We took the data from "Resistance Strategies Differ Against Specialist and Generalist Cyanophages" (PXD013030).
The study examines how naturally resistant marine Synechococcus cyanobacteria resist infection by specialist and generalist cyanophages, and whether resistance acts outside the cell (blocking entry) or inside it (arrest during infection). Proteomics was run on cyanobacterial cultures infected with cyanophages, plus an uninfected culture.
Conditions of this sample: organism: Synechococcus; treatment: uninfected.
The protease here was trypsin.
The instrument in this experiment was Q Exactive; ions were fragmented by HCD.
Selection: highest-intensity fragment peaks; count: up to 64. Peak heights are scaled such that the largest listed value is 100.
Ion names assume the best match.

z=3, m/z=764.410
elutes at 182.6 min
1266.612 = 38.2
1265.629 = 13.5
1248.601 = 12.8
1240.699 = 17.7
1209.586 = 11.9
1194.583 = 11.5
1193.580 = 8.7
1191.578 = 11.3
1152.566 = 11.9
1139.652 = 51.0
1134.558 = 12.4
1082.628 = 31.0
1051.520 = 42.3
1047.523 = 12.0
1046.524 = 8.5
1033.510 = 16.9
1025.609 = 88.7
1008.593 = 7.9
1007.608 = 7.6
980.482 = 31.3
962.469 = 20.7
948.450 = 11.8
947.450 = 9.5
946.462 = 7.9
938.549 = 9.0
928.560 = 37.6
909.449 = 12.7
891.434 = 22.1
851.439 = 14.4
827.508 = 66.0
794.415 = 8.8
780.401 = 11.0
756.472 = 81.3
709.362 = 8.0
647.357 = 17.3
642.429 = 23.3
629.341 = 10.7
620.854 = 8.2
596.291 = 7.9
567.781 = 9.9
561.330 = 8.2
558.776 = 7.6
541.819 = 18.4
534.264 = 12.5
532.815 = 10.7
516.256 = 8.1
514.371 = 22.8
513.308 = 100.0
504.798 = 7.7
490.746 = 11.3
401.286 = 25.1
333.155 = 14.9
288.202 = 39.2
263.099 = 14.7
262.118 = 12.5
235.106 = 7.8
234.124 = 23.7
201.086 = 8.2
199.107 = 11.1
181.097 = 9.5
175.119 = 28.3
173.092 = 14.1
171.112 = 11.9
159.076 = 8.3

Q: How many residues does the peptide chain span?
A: The peptide is 22 residues long.

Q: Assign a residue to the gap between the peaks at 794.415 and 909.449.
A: Difference 115.034, in line with aspartate (D) (residue mass 115.027).

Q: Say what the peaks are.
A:
  175.119 y_1 +R
  288.202 y_2 +L
  401.286 y_3 +I
  514.371 y_4 +L
  642.429 y_5 +Q
  756.472 y_6 +N
  827.508 y_7 +A
  928.560 y_8 +T
  1025.609 y_9 +P
  513.308 y_9++
  1082.628 y_10 +G
  541.819 y_10++
  1139.652 y_11 +G
  1240.699 y_12 +T
  620.854 y_12++
  201.086 b_2 +EA
  534.264 b_5 +PVH
  794.415 b_7 +LF
  909.449 b_8 +D
  980.482 b_9 +A
  490.746 b_9++
  1051.520 b_10 +A
  1152.566 b_11 +T
  1209.586 b_12 +G
  1266.612 b_13 +G
  1007.608 y_9-H2O
  504.798 y_9-NH3++
  532.815 y_10-H2O++
  561.330 y_11-H2O++
  516.256 b_5-H2O
  629.341 b_6-H2O
  891.434 b_8-H2O
  962.469 b_9-H2O
  1033.510 b_10-H2O
  1134.558 b_11-H2O
  567.781 b_11-H2O++
  1191.578 b_12-H2O
  596.291 b_12-H2O++
  1248.601 b_13-H2O
  173.092 a_2
  159.076 internal TG
  171.112 internal PT-CO
  181.097 internal PT-H2O
  199.107 internal PT
  709.362 internal PVHLFD

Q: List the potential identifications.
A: EAPVHLFDAATGGPTANQLILR - high

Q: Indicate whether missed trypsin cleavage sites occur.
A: The peptide contains none.

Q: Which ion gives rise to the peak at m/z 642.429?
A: It is y_5 at m/z 642.429: the last 5 residues (QLILR), charge 1+.

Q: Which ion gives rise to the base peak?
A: Ion: y_9++. m/z: 513.308. Corresponds to the last 9 residues (PTANQLILR), charge 2+.

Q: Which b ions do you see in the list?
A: b2, b5, b7, b8, b9, b10, b11, b12 and b13.